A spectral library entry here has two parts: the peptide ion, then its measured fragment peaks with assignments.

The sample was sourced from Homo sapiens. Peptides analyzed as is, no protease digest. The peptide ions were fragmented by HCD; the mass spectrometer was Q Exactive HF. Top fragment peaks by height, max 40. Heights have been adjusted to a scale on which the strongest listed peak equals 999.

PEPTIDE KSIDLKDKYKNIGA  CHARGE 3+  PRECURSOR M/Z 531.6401
110.072 63
120.081 61
129.102 999
132.102 82
136.076 45 Imm-Y
147.077 160 y2
171.113 77
173.129 253
189.087 135
199.108 72 b2-NH3
200.140 108
201.124 125
209.103 64
212.623 60
217.082 120
228.134 77
240.135 42
243.134 52
263.139 45
316.150 122 internal-SID
331.125 70
427.219 100 b4-NH3
444.245 117 b4
467.942 79
473.617 55
502.301 87 y5
525.964 131 parent-NH3^3
557.332 44 b5
575.335 131 y10^2
618.349 44
632.850 57 y11^2
645.876 44
658.870 43 b11-NH3^2
659.873 74
665.363 88 y6
689.390 65 y12^2
723.906 59
732.907 228 y13^2
793.456 49 y7
908.488 67 y8
ID confidence: 99%

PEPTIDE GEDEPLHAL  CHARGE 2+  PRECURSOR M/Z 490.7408
70.066 225 Imm-P
72.082 142
84.045 134 Imm-E-H2O
84.081 115
86.097 841 Imm-L/I
102.055 240 Imm-E
102.092 107
110.072 408 Imm-H
120.081 75
124.040 129
129.103 162
132.102 129 y1
136.076 127
141.066 633
157.134 390
159.077 999 a2
185.129 126 y2-H2O
187.072 734 b2
201.123 54
203.139 52 y2
209.104 190 internal-HA
214.182 50
217.082 118 internal-ED-CO
227.067 60 internal-ED-H2O
245.077 227 internal-ED
275.672 88 y5^2
284.088 65 b3-H2O
302.098 229 b3
340.198 423 y3
348.203 172 internal-PLH
350.183 86
419.241 90 internal-PLHA
420.994 67
463.267 59
550.336 378 y5
592.270 84
661.368 64 y6-H2O
663.310 75
679.375 47 y6
794.406 123 y7
ID confidence: 99%